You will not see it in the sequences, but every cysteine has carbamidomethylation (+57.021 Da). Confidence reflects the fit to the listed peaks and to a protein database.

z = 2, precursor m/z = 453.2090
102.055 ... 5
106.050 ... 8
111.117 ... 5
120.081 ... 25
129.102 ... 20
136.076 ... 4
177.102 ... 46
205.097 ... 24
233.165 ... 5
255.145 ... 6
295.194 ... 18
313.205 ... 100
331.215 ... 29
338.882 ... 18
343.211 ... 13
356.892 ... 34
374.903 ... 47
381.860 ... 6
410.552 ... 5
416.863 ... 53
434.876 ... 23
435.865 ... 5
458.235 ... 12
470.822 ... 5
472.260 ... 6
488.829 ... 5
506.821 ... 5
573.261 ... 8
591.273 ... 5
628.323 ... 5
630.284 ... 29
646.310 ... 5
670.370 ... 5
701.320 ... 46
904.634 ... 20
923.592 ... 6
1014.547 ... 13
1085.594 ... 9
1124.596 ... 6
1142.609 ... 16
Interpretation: GFAGDDAPR (very strong)
Mods: none
Calculated monoisotopic mass: 904.4039 Da
Precursor error: -0.5 ppm
Matched intensity: 30%
Bond coverage: 5 of 8
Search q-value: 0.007
Residues the ladder does not order: G1-F2, A7-R9
Interpreted peaks: F immonium (120.081); a2 (177.102); b2 (205.097); y2-NH3 (255.145); y3 (343.211); y4 (458.235); y5 (573.261); y6 (630.284); y7 (701.320)

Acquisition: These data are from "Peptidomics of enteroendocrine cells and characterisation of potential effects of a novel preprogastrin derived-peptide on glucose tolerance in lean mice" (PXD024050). The sample was sourced from Mus musculus. These are peptides measured without any protease digest. Instrument of acquisition: Q Exactive.